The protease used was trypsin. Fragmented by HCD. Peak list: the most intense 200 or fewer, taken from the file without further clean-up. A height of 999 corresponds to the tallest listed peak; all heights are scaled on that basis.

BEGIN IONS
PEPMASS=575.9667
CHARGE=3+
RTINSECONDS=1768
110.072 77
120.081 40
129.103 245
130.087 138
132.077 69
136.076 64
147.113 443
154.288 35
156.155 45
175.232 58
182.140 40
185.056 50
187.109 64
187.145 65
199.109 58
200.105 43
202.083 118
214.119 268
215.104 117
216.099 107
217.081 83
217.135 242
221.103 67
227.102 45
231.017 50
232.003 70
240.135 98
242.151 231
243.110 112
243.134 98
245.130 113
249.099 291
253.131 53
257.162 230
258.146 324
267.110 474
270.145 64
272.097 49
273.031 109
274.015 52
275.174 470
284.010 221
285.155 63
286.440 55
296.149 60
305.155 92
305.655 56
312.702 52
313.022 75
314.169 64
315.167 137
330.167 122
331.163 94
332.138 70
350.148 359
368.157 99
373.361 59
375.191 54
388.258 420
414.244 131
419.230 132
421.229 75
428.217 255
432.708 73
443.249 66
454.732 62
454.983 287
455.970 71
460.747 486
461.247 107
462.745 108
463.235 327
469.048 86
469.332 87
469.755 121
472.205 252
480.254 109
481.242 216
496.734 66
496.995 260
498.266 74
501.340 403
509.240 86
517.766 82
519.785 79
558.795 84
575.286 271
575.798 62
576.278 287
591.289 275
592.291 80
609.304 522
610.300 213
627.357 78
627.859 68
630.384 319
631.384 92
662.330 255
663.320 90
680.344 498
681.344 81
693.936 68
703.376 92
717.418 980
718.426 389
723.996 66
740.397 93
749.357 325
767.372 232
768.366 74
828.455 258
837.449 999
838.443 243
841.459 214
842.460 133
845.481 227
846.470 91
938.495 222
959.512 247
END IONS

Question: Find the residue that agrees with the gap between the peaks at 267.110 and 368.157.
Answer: Subtraction gives 101.047, which matches the residue mass of threonine (T) (101.048).

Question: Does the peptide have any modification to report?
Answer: No, nothing to report.

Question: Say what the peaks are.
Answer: y6 at 717.418, b5 at 609.304, b6 at 680.344, b2 at 267.110, y2 at 275.174, y1 at 147.113, y3 at 388.258, y4 at 501.340, y6 M+1 at 718.426, b3-H2O at 350.148, b4-H2O at 463.235, b7-H2O at 749.357, y2-NH3 at 258.146, y5 at 630.384, b2-H2O at 249.099, b5-H2O at 591.289, y7-NH3 at 828.455, b6-H2O at 662.330, y8 at 959.512, y1-H2O at 129.103, b7 at 767.372, internal LQ at 242.151, y2-H2O at 257.162, y7 at 845.481, b4 at 481.242, y1-NH3 at 130.087, y7-H2O++ at 414.244, internal SEI at 330.167, internal SN at 202.083, internal NQ at 243.110, y8++ at 480.254, internal QS at 216.099, b3 at 368.157, internal EI at 243.134, b5++ at 305.155, y5 M+1 at 631.384, b6-NH3 at 663.320, internal SE at 217.081, b6 M+1 at 681.344, b5-H2O M+1 at 592.291, Imm-H at 110.072, internal SEII at 443.249, b9-NH3++ at 496.734, b5-H2O++ at 296.149, b5++ M+1 at 305.655, b7-H2O++ at 375.191, internal QA at 200.105

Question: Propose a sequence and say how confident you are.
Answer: EHTLQASNQSEIIQK (confident, 99%)

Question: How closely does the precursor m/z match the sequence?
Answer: Calculated m/z 575.9637 implies an error of +5.2 ppm.

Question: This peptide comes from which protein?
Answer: Nucleosome-remodeling factor subunit BPTF (BPTF, Q12830), residues 2650 to 2664.

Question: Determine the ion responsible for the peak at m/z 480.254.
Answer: It is y8++ at m/z 480.254: the last 8 residues (NQSEIIQK), charge 2+.

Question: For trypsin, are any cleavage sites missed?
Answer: No missed sites.